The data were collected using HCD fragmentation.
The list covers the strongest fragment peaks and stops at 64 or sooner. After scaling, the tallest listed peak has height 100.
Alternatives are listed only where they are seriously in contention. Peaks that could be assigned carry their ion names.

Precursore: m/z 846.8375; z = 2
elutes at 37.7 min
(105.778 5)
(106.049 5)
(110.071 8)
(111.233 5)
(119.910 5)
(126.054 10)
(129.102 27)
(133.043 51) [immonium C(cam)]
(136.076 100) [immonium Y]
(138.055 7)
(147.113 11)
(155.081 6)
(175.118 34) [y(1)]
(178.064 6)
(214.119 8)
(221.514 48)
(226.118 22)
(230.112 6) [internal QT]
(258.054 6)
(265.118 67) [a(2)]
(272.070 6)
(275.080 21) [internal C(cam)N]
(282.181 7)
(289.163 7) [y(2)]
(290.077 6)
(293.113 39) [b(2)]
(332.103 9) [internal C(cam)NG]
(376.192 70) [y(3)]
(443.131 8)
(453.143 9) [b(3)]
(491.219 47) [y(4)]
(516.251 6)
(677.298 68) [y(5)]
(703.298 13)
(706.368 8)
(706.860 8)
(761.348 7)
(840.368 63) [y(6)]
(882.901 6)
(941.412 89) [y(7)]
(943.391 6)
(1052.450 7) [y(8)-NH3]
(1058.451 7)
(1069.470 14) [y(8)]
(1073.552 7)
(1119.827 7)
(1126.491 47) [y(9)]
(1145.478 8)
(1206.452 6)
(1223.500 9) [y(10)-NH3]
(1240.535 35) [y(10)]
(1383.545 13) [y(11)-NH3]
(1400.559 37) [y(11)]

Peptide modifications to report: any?
Yes - carbamidomethylation on C3.

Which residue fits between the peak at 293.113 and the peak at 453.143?
The gap equals 160.030 and corresponds to cysteine (C) with carbamidomethylation, which has a residue mass of 160.031.

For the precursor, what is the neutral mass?
From (m/z − 1.00728) × 2 we get 1691.660 Da.

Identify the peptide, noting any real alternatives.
{"YEC(cam)NGQTYWDSNR": 0.99}

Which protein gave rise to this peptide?
Protein phosphatase 1 regulatory subunit 3B (PPP1R3B, Q86XI6), residues 214 to 226.

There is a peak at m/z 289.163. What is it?
The signal at m/z 289.163 is annotated y(2): the last 2 residues (NR), charge 1+.

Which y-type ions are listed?
y1, y2, y3, y4, y5, y6, y7, y8, y9, y10 and y11.

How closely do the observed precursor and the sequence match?
m/z calculated: 846.8390. Resulting error: -1.8 ppm.